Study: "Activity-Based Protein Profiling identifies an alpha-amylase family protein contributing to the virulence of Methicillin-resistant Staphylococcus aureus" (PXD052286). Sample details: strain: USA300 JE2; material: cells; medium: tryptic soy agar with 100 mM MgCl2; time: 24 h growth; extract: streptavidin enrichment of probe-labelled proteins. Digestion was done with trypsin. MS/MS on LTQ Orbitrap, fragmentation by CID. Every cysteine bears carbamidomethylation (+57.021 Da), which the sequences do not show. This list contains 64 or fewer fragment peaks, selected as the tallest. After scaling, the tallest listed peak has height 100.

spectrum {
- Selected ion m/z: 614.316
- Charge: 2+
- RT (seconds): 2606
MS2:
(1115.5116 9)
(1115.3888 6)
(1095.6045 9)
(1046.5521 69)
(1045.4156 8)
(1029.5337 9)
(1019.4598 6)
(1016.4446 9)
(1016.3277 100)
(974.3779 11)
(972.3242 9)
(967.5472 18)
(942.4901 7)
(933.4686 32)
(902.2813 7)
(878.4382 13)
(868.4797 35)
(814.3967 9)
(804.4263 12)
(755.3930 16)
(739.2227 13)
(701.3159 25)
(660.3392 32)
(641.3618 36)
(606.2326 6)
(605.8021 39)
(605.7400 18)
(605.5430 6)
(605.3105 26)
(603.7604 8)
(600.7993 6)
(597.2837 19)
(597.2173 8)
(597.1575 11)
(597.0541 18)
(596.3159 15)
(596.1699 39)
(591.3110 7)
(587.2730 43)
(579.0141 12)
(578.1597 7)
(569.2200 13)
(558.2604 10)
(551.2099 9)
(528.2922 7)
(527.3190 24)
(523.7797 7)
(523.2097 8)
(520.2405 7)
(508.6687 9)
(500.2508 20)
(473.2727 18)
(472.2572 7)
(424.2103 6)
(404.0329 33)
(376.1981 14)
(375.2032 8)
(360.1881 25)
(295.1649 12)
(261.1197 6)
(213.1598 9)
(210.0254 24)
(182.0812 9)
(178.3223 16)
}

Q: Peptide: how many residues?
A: The peptide is 10 residues long.

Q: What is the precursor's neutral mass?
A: Take the m/z, subtract 1.00728, multiply what remains by 2, and you get 1226.617 Da.

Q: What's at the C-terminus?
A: It is tyrosine (Y).

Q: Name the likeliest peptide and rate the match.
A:
1. ALTQLNYELY: 0.99

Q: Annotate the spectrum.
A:
b9	1046.5521
y4	587.2730
parent-NH3^2	605.8021
b6	641.3618
b8	933.4686
parent-H2O^2	605.3105
y5	701.3159
b5	527.3190
b7	804.4263
y2	295.1649
b9-NH3	1029.5337
y6	814.3967
y1	182.0812
int. LNYE	520.2405
y3	424.2103